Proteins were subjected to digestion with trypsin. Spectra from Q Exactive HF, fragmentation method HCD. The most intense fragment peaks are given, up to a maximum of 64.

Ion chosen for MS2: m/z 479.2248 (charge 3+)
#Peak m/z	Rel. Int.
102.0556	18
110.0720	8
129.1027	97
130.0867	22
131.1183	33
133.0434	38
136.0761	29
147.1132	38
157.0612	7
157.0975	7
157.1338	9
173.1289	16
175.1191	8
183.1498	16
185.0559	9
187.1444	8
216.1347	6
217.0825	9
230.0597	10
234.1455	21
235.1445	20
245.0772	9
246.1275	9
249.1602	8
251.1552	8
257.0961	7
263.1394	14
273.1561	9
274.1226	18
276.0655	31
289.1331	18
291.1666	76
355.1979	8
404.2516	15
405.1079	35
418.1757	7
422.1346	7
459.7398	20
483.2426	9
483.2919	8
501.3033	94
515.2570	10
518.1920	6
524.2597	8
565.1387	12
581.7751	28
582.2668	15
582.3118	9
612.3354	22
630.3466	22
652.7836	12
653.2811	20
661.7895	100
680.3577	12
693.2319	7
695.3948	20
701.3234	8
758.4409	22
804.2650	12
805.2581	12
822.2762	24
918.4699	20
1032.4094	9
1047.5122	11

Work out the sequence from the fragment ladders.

Precursor at m/z 479.2248 and 3+, hence neutral mass 1434.653 Da.

y ladder (C-terminus first), start = water + proton (19.018):
y1 147.1132: +128.0954 = K
y2 234.1455: +87.0323 = S
y3 291.1666: +57.0211 = G
y4 404.2516: +113.0850 = L/I
y5 501.3033: +97.0517 = P
y6 630.3466: +129.0433 = E
y7 758.4409: +128.0943 = K
y8 918.4699: +160.0290 = C(+57.02)
y9 1047.5122: +129.0423 = E
From the last y ion up to MH+: 388.15 = an open gap

The b-ion series, read from the N-terminus, with a start of 1.007 (one proton):
b2 274.1226: +273.1153 = a gap that may be C(+57.02) + L/I, or S + W (this step gives no order)
b4 518.1920: +244.0694 = a gap that may be D + E, or M(+15.99) + P (this step gives no order)
b? 1032.4094: +514.2174 = an open gap

Across the two ladders, b 274.1226 to the complement of y 1047.5122: 115.03 = D

These steps get as far as <273.1153>DEC[Carbamidomethyl]KEPLGSK, leaving the gaps open. Read L as L or I.

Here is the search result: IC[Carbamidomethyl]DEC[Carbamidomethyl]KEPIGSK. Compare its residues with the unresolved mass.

273.1153 Da is IC[Carbamidomethyl], whose residues add up to 273.115.
Peptide mass: 1434.648 Da (calculated).

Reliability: 0.99
Peak identities: 102.0556 immonium E, 129.1027 y1-H2O, 130.0867 y1-NH3, 133.0434 immonium C(cam), 147.1132 y1, 216.1347 y2-H2O, 217.0825 internal DE-CO, 234.1455 y2, 245.0772 internal DE, 246.1275 a2, 251.1552 y5++, 273.1561 y3-H2O, 274.1226 b2, 276.0655 internal C[Carbamidomethyl]D, 289.1331 internal C[Carbamidomethyl]K, 291.1666 y3, 355.1979 internal KEP, 404.2516 y4, 405.1079 internal C[Carbamidomethyl]DE, 418.1757 internal EC[Carbamidomethyl]K, 459.7398 y8++, 483.2919 y5-H2O, 501.3033 y5, 515.2570 y9-H2O++, 518.1920 b4, 524.2597 y9++, 565.1387 internal C[Carbamidomethyl]DEC[Carbamidomethyl], 581.7751 y10++, 612.3354 y6-H2O, 630.3466 y6, 652.7836 y11-H2O++, 653.2811 y11-NH3++, 661.7895 y11++, 758.4409 y7, 918.4699 y8, 1032.4094 b8, 1047.5122 y9